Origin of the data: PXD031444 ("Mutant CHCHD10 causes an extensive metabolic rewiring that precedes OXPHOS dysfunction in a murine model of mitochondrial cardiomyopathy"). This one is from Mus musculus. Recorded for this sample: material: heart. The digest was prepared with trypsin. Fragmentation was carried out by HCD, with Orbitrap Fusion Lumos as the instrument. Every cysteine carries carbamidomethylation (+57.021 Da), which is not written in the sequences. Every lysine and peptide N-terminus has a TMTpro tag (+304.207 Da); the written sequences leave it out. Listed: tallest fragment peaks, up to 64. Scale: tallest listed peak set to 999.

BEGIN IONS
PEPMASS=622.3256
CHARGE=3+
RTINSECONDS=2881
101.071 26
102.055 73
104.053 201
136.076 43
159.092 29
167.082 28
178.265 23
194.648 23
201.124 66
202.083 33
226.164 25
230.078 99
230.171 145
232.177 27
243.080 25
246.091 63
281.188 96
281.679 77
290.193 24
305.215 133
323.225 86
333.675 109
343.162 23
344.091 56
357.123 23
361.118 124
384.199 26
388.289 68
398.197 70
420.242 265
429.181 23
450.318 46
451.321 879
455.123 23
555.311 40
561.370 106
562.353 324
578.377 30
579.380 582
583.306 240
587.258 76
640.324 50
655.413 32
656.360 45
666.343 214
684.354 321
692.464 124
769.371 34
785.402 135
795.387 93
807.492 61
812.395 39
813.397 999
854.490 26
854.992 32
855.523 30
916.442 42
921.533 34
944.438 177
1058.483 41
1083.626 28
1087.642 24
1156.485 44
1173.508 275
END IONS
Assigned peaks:
y(1) +K: 451.321
y(1) 2+: 226.164
y(2) +Q: 579.380
y(2) 2+: 290.193
y(3) +L: 692.464
y(4) +D: 807.492
y(5) +N: 921.533
b(1) +D: 420.242
b(2) +Y: 583.306
b(3) +T: 684.354
b(4) +E: 813.397
b(5) +M: 944.438
b(6) +N: 1058.483
b(7) +D: 1173.508
y(2)-H2O: 561.370
y(2)-NH3: 562.353
y(2)-NH3 2+: 281.679
b(3)-H2O: 666.343
b(4)-H2O: 795.387
b(7)-NH3: 1156.485
a(2): 555.311
a(3): 656.360
a(4): 785.402
a(5): 916.442
internal ND-CO: 202.083
internal ND: 230.078
internal MN: 246.091
internal NDL: 343.162
internal MND: 361.118
immonium Q: 101.071
immonium E: 102.055
immonium M: 104.053
immonium Y: 136.076
whole tag: 305.215
Match: DYTEMNDLQK (99%)
Modifications: only the fixed ones
Formula: C68[13C]14H131N15[15N]4O27S
Calculated mass: 1863.9534 Da
Error: +0.9 ppm
Backbone bonds with an ion: 9 of 9
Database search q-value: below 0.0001
From protein: Glutathione peroxidase 1 (Gpx1, P11352)
Position in protein: 53-62
Species: Mus musculus